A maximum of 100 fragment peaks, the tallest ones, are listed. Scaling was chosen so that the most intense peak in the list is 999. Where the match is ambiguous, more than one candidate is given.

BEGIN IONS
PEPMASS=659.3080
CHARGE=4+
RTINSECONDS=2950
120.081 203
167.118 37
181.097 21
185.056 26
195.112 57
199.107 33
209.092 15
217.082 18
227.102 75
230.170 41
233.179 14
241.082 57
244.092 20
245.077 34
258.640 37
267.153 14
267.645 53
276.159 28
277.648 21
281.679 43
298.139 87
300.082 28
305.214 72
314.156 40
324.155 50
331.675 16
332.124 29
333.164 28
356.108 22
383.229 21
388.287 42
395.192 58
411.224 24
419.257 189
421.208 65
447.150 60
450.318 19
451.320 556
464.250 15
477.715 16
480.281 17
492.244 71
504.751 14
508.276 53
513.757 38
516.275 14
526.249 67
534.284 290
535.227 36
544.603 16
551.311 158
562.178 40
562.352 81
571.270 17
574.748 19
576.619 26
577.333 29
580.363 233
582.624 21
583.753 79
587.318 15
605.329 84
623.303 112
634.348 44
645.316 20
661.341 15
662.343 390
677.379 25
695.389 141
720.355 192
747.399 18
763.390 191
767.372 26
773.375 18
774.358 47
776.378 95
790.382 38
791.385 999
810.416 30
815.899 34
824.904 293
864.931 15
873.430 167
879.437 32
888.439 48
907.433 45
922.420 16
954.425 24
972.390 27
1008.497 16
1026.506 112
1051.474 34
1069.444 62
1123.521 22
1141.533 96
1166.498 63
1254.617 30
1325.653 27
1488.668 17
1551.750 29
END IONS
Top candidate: (+304.21)-NDQEPPPEALDFS(+79.97)DDEK(+304.21) (firm)
PTMs: a TMTpro tag on the N-terminus, phosphorylation on S13 and a TMTpro tag on K17; Formula: C98[13C]14H171N22[15N]4O44P; Error: -0.1 ppm; Intensity explained: 76%; Source protein: H/ACA ribonucleoprotein complex non-core subunit NAF1 (NAF1, Q96HR8); Order taken from the database: P6-S13
Fragment annotation:
ion	m/z
immonium F	120.081
internal PP-CO	167.118
internal PP	195.112
internal EP-CO	199.107
internal EP-H2O	209.092
internal DE-CO	217.082
internal EP	227.102
internal DQ	244.092
internal DE	245.077
y2-H2O 2+	281.679
internal PEA	298.139
whole tag	305.214
internal EPP	324.155
internal PPEA	395.192
internal PEAL	411.224
b1	419.257
internal EPPP	421.208
y1	451.320
internal PPPEA	492.244
internal PPEAL	508.276
y6-H3PO4 2+	513.757
b2-H2O	516.275
internal PEALD	526.249
b2	534.284
y2-H2O	562.352
y7-H3PO4 2+	571.270
y2	580.363
internal PPPEAL	605.329
internal PPEALD	623.303
a3	634.348
b3-NH3	645.316
b3	662.343
y3-H2O	677.379
y3	695.389
a4	763.390
b4-H2O	773.375
b4-NH3	774.358
y11-H3PO4 2+	776.378
b4	791.385
y4	810.416
y12-H3PO4 2+	824.904
y13-H3PO4 2+	873.430
y5-H3PO4	879.437
b5	888.439
y13 2+	922.420
y6-H3PO4	1026.506
y7-H3PO4	1141.533
y8-H3PO4	1254.617
y9-H3PO4	1325.653
y11-H3PO4	1551.750

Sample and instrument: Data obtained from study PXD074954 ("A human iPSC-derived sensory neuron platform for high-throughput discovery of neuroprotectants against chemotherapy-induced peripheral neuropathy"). Organism: Homo sapiens. Sample details: run type: fraction series; extract: Fe-NTA phosphopeptide enrichment; fraction: 17. The peptides come from proteins digested with trypsin. Instrument: Orbitrap Ascend, HCD.